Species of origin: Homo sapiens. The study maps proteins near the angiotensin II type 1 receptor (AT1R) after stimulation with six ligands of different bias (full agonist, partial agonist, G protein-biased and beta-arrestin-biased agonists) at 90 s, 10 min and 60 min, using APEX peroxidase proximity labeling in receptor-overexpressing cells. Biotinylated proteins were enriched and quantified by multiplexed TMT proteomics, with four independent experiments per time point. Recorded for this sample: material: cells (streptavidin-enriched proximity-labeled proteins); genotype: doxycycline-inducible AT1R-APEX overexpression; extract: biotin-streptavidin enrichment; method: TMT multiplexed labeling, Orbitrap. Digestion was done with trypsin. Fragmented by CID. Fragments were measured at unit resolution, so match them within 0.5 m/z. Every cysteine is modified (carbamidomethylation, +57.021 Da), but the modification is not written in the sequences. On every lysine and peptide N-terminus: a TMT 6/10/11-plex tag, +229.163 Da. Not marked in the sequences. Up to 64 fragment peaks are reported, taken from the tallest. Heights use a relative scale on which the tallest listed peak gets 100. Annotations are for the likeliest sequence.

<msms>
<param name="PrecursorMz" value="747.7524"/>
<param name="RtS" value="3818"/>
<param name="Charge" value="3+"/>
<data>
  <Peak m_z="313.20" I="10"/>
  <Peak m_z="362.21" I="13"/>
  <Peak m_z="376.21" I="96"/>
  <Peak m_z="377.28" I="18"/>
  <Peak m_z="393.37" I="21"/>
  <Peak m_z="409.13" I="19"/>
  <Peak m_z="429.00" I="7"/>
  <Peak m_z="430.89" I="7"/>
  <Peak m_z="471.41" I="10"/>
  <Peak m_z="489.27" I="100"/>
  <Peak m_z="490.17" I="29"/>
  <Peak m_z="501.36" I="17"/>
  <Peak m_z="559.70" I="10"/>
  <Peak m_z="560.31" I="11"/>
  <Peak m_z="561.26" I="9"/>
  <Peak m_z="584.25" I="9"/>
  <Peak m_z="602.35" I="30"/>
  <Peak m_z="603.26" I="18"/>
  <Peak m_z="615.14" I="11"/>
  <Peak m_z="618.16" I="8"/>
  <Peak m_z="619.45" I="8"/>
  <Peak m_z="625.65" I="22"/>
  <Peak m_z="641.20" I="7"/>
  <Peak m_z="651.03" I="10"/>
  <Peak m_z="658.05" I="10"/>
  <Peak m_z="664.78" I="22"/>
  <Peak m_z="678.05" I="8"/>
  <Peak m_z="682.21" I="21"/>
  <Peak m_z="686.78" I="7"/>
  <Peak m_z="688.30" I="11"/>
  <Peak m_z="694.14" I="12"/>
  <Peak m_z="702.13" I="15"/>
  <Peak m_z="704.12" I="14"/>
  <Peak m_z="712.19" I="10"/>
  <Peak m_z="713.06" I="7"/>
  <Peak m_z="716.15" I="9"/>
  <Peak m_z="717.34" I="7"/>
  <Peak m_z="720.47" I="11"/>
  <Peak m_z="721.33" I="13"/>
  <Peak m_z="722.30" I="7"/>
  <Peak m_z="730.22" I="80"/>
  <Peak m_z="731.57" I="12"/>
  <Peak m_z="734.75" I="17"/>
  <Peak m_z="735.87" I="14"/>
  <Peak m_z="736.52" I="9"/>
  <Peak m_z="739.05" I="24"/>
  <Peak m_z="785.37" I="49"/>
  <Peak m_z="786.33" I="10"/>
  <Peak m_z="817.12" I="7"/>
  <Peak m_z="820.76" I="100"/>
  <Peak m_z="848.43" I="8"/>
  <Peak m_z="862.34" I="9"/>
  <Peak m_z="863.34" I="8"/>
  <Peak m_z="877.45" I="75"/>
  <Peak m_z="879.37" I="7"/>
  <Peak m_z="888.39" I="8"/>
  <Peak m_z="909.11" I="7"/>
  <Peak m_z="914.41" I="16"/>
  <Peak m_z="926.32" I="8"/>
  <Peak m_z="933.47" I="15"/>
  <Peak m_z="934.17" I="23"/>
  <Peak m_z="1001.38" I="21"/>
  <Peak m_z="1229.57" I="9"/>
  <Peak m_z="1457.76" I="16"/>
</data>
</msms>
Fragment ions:
* 376.21 = y1+
* 489.27 = y2+
* 602.35 = y3+
* 879.37 = y5+
* 678.05 = b4+
* 862.34 = b6+
* 739.05 = b11++
* 820.76 = b12++
* 933.47 = b14++
* 730.22 = b11-H2O++
* 625.65 = y8++ or b9++
* 377.28 = y1+ 13C
* 490.17 = y2+ 13C
Candidates: {"VSDFLAEEEINYILK": "confident"}
Formula: C98[13C]8H167N19[15N]2O31
Error: +0.3 ppm
Backbone bonds with an ion: 7 of 14
Protein: Protein FAM83B (FAM83B, Q5T0W9)
Taxon: Homo sapiens
Measured neutral mass: 2240.235 Da
Stretches of unproven order: V1-F4, L5-A6, E7-I10